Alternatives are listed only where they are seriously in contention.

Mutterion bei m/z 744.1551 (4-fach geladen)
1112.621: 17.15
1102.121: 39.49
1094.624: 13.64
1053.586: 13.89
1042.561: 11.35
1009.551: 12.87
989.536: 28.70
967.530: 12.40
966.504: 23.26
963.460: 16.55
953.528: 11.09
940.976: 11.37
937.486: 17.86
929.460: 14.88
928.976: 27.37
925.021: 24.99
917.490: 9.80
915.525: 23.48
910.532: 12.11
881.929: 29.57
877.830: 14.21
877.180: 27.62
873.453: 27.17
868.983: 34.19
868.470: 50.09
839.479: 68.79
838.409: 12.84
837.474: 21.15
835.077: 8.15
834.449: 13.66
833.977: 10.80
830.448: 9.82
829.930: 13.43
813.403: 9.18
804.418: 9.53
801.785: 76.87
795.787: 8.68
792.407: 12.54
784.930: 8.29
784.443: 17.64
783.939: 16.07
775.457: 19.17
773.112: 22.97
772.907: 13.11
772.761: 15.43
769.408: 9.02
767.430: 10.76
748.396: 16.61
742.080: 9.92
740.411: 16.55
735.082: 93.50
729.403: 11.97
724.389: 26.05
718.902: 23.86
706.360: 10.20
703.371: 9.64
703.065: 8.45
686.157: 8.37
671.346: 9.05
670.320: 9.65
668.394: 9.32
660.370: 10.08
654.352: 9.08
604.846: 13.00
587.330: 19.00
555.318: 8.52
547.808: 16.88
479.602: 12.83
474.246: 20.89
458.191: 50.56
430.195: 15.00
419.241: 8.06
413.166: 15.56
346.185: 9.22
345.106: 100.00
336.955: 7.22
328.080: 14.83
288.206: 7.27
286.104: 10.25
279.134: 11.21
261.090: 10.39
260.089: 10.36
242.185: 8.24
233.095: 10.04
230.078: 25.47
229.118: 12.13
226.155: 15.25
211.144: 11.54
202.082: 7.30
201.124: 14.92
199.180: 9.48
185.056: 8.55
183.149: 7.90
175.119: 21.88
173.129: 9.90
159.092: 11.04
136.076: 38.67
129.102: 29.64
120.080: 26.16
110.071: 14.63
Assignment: DNDLISLPKEIGELTQLKELHIQGNR - confident, 99%
PTMs: none | Error: -0.6 ppm | Backbone bonds with an ion: 21 of 25 | Species: Homo sapiens | Residues the ladder does not order: G12-E13, T15-L17, G24-N25
Peak assignments:
110.071  imm H
173.129  IS-CO internal
175.119  y1+
183.149  LP-CO internal
201.124  IS internal
202.082  a2+
211.144  LP internal
226.155  PK internal
229.118  DL internal
230.078  b2+
242.185  LK internal
328.080  b3-NH3+
345.106  b3+
346.185  y3+
419.241  y7++
430.195  a4+
458.191  b4+
474.246  y4+
479.602  y12+++
547.808  y9++
587.330  y5+
654.352  PKEIGE internal
718.902  y12++
724.389  y6+
735.082  y19+++
769.408  b14++
772.761  y20+++
775.457  y13++
801.785  y21+++
837.474  y7+
839.479  y22+++
868.470  y15++
877.180  y23+++
915.525  y24+++
925.021  y16++
953.528  y25+++
966.504  y8+
989.536  y17++
1053.586  y18++
1094.624  y9+
1102.121  y19++

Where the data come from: Origin (species): Homo sapiens. Recorded for this sample: strain: HAP1; material: cells; genotype: ADO knockout, transfected with JUNB-FLAG plasmid; health: chronic myelogenous leukemia derived cell line; treatment: non-targeting control siRNA; dose: 25 nM siRNA; medium: IMDM; extract: JUNB-FLAG immunoprecipitation (Flag-Trap), Arg-C digest. Spectra were recorded on Orbitrap Eclipse using HCD fragmentation.